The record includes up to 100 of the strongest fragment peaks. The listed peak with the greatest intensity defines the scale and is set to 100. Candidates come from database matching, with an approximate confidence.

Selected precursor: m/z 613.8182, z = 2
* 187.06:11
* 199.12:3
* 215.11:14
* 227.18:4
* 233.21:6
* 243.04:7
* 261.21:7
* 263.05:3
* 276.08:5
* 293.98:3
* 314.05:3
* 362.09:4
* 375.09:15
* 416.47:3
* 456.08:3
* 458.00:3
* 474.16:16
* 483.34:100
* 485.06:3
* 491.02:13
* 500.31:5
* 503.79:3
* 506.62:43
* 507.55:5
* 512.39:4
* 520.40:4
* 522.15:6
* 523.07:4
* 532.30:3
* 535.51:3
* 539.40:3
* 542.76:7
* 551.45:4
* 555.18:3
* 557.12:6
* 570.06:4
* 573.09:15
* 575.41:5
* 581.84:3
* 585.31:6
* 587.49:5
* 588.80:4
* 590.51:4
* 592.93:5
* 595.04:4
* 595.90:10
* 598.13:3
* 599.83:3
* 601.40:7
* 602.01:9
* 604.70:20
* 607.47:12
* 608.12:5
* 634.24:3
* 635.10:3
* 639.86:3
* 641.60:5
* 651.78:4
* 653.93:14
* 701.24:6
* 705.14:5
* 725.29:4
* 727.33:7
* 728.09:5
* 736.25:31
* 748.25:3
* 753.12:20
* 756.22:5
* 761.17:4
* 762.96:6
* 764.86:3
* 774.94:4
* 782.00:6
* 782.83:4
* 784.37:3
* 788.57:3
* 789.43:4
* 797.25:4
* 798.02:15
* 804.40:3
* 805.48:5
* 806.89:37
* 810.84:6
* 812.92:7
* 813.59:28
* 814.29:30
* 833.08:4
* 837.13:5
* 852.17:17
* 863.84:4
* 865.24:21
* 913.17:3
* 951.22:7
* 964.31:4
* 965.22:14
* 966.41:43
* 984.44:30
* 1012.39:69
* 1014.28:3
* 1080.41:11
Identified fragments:
y2 276.08
y3 375.09
y4 474.16
y5 573.09
y6 736.25
y7 865.24
y8 1012.39
y8²⁺ 506.62
b2 215.11
b3 362.09
b4 491.02
b5 653.93
b6 753.12
b7 852.17
b8 951.22
b9 1080.41
y4-H2O 456.08
y5-H2O 555.18
a2 187.06
p-H2O²⁺ 604.70
Peptide matches:
* DVFEYVVVEK | 99%
Mods: none
Backbone bonds with an ion: 8 of 9
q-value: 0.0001
Order not fixed by the main ion series: D1-V2

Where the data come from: The protease here was trypsin. Fragmentation by CID; spectra measured on Orbitrap Fusion Lumos. MS2 resolution: low (0.5 m/z tolerance).